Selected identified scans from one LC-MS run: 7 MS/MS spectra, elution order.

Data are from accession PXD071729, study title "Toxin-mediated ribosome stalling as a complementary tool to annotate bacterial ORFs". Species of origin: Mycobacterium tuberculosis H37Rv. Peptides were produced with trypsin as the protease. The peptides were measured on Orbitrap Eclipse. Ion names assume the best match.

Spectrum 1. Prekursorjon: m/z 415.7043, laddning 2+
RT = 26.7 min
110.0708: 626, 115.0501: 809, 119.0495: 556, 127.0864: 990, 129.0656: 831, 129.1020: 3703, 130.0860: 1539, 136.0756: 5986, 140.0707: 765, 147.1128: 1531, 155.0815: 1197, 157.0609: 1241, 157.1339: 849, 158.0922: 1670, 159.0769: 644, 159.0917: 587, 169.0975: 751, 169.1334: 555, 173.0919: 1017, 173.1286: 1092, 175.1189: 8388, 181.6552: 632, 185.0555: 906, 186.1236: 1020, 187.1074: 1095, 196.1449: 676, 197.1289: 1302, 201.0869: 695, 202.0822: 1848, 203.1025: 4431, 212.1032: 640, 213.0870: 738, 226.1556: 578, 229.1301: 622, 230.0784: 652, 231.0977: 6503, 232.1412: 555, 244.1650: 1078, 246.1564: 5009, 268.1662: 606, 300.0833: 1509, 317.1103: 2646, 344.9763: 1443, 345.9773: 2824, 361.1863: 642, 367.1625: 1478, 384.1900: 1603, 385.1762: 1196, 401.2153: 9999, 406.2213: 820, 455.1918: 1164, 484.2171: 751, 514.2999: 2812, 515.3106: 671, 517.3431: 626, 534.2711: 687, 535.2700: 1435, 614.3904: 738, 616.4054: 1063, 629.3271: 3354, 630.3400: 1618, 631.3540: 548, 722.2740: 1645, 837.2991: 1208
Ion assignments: 175.1189 -> y1 +R, 401.2153 -> y3 +PE, 514.2999 -> y4 +I, 629.3271 -> y5 +D, 202.0822 -> b2 +SN, 317.1103 -> b3 +D, 158.0922 -> y1-NH3, 384.1900 -> y3-NH3, 185.0555 -> b2-NH3, 300.0833 -> b3-NH3
Peptide candidates:
1. SNDIPER | 0.95

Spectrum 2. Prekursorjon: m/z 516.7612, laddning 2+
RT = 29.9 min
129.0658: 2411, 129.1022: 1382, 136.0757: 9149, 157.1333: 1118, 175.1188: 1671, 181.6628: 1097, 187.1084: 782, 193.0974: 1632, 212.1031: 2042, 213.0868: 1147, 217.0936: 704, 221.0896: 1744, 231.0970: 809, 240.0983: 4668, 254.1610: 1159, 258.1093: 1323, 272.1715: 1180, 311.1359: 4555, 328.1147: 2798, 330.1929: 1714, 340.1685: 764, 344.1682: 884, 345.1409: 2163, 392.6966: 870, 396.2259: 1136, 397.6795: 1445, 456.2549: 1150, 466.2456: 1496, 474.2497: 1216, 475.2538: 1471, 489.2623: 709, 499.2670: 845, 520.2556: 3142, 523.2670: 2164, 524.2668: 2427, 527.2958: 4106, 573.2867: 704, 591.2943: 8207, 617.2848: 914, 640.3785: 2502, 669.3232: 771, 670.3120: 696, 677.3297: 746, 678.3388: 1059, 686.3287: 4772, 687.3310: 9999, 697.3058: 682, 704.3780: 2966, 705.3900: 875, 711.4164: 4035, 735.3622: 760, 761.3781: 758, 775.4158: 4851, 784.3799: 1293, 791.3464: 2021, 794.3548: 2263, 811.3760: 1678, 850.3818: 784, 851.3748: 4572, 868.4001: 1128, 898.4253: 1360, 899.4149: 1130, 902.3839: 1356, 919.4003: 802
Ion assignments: 175.1188 -> y1 +R, 272.1715 -> y2 +P, 520.2556 -> y4 +TM(+15.99), 591.2943 -> y5 +A, 704.3780 -> y6 +I, 775.4158 -> y7 +A, 258.1093 -> b2 +EQ, 254.1610 -> y2-H2O, 456.2549 -> y4-CH4SO, 527.2958 -> y5-CH4SO, 573.2867 -> y5-H2O, 640.3785 -> y6-CH4SO, 711.4164 -> y7-CH4SO, 240.0983 -> b2-H2O, 311.1359 -> b3-H2O
Peptide candidates:
1. EQAIATM(+15.99)PR | 0.99

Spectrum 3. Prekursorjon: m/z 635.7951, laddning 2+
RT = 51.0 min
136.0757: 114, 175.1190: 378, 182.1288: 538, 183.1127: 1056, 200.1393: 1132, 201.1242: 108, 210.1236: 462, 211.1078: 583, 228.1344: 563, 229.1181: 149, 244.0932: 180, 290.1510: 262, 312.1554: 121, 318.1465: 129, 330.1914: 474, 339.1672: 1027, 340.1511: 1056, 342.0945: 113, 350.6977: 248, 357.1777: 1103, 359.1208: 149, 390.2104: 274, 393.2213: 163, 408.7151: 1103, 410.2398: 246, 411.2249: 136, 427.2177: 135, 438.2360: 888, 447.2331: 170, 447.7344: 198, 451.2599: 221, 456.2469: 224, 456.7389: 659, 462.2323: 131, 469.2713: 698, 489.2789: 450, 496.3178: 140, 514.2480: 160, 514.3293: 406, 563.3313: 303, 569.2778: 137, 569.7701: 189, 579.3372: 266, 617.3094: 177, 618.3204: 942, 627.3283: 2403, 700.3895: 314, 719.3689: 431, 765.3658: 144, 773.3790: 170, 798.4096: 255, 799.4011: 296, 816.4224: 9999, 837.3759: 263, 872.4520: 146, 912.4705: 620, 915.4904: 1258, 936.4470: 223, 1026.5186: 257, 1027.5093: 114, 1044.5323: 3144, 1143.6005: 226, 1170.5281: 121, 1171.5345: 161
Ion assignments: 175.1190 -> y1 +R, 393.2213 -> y3 +AF, 563.3313 -> y5 +GL, 700.3895 -> y6 +H, 350.6977 -> y6++, 912.4705 -> y8 +PD, 456.7389 -> y8++, 514.2480 -> y9++ +D, 244.0932 -> b2 +DQ, 359.1208 -> b3 +D, 489.2789 -> y4-NH3, 447.7344 -> y8-H2O++, 569.2778 -> y10-H2O++, 569.7701 -> y10-NH3++, 342.0945 -> b3-NH3
Peptide candidates:
1. DQDPDHGLAFR | 0.90
Likely co-fragmented peptide: QVEVPTEVSQR (2+), giving 228.1344 -> b2, 357.1777 -> b3, 390.2104 -> y3, 456.2469 -> b4, 618.3204 -> y5, 719.3689 -> y6, 816.4224 -> y7, 915.4904 -> y8, 1044.5323 -> y9, 1143.6005 -> y10

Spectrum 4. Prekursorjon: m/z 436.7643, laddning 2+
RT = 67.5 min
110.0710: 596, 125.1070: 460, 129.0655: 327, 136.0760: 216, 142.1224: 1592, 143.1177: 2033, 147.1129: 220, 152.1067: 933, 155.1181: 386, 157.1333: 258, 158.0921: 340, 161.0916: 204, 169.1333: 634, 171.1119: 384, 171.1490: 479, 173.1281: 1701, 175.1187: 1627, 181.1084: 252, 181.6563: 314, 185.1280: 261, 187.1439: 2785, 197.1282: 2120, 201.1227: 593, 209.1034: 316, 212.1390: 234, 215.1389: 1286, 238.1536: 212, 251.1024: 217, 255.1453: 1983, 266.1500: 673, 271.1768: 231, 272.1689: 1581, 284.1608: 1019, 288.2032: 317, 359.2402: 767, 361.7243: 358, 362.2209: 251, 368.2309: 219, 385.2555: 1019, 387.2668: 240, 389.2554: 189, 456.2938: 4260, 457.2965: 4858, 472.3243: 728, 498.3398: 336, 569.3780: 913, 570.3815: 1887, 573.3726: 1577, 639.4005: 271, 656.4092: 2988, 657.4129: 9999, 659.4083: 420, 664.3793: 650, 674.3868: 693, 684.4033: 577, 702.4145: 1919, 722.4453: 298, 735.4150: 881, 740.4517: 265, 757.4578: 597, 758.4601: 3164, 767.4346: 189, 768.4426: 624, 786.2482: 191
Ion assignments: 175.1187 -> y1 +R, 288.2032 -> y2 +I, 359.2402 -> y3 +A, 472.3243 -> y4 +L, 573.3726 -> y5 +T, 702.4145 -> y6 +E, 171.1119 -> b2 +GL, 158.0921 -> y1-NH3, 271.1768 -> y2-NH3, 684.4033 -> y6-H2O, 143.1177 -> a2
Peptide candidates:
1. GLETLAIR | 0.99
Likely co-fragmented peptide: LTSIALPR (2+), giving 215.1389 -> b2, 385.2555 -> y3, 456.2938 -> y4, 569.3780 -> y5, 656.4092 -> y6, 757.4578 -> y7

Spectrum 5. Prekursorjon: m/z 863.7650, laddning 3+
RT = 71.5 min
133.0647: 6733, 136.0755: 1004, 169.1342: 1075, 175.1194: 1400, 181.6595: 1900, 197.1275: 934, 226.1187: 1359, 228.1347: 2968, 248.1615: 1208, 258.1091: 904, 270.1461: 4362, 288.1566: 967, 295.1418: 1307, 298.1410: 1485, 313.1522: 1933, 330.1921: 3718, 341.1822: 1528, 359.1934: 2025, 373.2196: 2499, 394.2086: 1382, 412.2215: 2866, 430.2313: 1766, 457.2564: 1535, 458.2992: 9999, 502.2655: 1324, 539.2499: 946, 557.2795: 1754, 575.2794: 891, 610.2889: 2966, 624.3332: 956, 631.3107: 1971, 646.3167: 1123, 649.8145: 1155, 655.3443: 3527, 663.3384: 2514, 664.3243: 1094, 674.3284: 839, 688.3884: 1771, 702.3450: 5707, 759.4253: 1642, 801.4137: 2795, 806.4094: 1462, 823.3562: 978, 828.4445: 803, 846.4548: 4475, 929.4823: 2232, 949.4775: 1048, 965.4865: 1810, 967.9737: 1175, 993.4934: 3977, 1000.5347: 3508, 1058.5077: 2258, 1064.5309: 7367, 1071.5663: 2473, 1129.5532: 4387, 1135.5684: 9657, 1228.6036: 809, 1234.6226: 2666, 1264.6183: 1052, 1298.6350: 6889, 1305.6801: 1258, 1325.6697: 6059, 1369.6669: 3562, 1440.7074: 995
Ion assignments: 175.1194 -> y1 +R, 373.2196 -> y3 +PT, 502.2655 -> y4 +E, 631.3107 -> y5 +E, 702.3450 -> y6 +A, 801.4137 -> y7 +V, 929.4823 -> y8 +Q, 1058.5077 -> y9 +E, 1129.5532 -> y10 +A, 1228.6036 -> y11 +V, 1325.6697 -> y12 +P, 663.3384 -> y12++, 967.9737 -> y18++, 228.1347 -> b2 +VQ, 655.3443 -> b7, 1064.5309 -> b11, 1135.5684 -> b12 +A, 1264.6183 -> b13 +E, 949.4775 -> b10-H2O, 258.1091 -> internal-GEA, 295.1418 -> internal-PQS-H2O, 298.1410 -> internal-PAE, 313.1522 -> internal-PQS, 624.3332 -> internal-PVAEQV
Peptide candidates:
1. VQVGEAAPQSPAEPVAEQVAEEPTR | 0.99

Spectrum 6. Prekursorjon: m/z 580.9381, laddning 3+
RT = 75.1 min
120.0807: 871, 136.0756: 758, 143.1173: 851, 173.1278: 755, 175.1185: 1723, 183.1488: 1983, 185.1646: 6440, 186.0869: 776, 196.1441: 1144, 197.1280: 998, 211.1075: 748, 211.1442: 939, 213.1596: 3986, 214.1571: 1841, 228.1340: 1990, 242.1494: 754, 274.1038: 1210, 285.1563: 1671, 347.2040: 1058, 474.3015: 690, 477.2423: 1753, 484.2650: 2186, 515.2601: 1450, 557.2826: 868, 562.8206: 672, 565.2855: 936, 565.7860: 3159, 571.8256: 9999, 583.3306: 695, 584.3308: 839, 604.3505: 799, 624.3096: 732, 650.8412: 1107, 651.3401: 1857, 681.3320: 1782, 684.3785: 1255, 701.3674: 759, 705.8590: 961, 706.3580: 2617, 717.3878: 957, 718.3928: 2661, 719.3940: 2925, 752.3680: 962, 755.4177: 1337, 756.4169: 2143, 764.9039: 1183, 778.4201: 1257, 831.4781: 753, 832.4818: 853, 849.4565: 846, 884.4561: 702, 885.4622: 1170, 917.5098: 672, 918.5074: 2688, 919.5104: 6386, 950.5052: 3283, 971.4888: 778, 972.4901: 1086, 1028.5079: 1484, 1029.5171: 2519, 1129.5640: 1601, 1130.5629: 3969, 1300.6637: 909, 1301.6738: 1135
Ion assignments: 175.1185 -> y1 +R, 477.2423 -> y5, 624.3096 -> y6 +F, 681.3320 -> y7 +G, 752.3680 -> y8 +A, 274.1038 -> b3 +SDA, 120.0807 -> immonium F
Peptide candidates:
1. SDAIAGLC(+57.02)NSAGFGTSGR | 0.90
Likely co-fragmented peptide: VIVQGITGSEATVHTAR (3+), giving 213.1596 -> b2, 347.2040 -> y3, 484.2650 -> y4, 583.3306 -> y5, 684.3785 -> y6, 755.4177 -> y7, 884.4561 -> y8, 971.4888 -> y9, 1028.5079 -> y10, 1129.5640 -> y11

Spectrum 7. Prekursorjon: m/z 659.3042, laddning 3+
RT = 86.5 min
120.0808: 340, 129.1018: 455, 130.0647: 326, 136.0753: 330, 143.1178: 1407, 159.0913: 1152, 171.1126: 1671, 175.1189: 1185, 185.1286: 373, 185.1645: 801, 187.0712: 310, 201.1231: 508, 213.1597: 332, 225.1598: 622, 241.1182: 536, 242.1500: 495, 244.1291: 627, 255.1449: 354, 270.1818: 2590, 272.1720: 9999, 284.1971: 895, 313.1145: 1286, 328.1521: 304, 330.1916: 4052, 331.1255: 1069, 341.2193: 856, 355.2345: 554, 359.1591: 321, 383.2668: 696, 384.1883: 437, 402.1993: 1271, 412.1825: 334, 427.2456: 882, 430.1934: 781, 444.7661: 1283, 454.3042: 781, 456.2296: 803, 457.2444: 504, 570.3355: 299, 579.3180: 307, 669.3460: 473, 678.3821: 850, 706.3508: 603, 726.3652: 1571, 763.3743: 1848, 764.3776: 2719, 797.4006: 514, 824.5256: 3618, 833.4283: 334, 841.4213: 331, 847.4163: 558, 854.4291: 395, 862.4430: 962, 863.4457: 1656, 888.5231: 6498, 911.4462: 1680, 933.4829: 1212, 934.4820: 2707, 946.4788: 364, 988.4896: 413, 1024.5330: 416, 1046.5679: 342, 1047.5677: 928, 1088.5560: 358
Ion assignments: 175.1189 -> y1 +R, 456.2296 -> y4 +SGH, 669.3460 -> y7 +GGV, 726.3652 -> y8 +G, 797.4006 -> y9 +A, 854.4291 -> y10 +G, 911.4462 -> y11 +G, 1024.5330 -> y12 +I, 120.0808 -> immonium F, 159.0913 -> immonium W
Peptide candidates:
1. WTDETFGDIGGAGGGVSGHR | 0.90
Likely co-fragmented peptide: AVVIAVGGVYDPR (2+), giving 171.1126 -> b2, 270.1818 -> b3, 272.1720 -> y2, 383.2668 -> b4, 454.3042 -> b5, 706.3508 -> y6, 763.3743 -> y7, 862.4430 -> y8, 933.4829 -> y9, 1046.5679 -> y10